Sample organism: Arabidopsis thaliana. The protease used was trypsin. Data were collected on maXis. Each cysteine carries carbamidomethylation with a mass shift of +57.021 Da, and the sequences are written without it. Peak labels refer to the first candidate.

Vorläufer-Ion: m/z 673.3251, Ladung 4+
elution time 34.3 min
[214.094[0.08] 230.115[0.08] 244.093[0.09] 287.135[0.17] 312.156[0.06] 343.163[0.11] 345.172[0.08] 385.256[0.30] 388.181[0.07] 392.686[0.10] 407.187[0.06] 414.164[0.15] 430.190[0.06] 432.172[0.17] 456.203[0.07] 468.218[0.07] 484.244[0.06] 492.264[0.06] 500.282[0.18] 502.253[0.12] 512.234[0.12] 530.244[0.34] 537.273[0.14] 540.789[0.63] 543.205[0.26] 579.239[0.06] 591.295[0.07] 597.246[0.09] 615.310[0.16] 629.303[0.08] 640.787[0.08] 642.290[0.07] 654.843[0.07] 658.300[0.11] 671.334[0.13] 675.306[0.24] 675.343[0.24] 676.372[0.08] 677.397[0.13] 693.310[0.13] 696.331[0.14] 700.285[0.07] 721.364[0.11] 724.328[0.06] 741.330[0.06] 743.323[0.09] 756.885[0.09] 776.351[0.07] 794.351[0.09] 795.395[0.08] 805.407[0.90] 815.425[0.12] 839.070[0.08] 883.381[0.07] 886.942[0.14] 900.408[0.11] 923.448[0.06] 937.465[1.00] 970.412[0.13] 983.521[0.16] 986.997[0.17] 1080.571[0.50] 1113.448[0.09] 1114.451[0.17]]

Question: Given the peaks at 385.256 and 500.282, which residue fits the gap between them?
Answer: The difference is 115.026, which corresponds to aspartate (D), residue mass 115.027.

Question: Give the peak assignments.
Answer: 385.256 = y3 +LPR | 500.282 = y4 +D | 615.310 = y5 +D | 815.425 = y7 +SL | 983.521 = y9 +PA | 492.264 = y9++ | 1080.571 = y10 +P | 540.789 = y10++ | 721.364 = y13++ +HSH | 756.885 = y14++ +A | 805.407 = y15++ +P | 537.273 = y15+++ | 886.942 = y16++ +Y | 937.465 = y17++ +T | 986.997 = y18++ +V | 287.135 = b3 +SAQ | 388.181 = b4 +T | 700.285 = b7-H2O | 900.408 = b9-H2O | 230.115 = QT internal | 244.093 = NE internal | 343.163 = NEV internal | 432.172 = TSNE internal | 484.244 = PASLD internal | 530.244 = PAHSH internal

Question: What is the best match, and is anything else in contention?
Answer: SAQTSNEVTYPAHSHPPASLDDLPR
Match probability: 0.99

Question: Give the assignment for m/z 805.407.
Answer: m/z 805.407 is y15++: the last 15 residues (PAHSHPPASLDDLPR), charge 2+.

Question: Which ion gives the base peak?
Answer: m/z 937.465, ion y17++, the last 17 residues (TYPAHSHPPASLDDLPR), charge 2+.

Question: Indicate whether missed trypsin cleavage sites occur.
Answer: Missed sites: 0.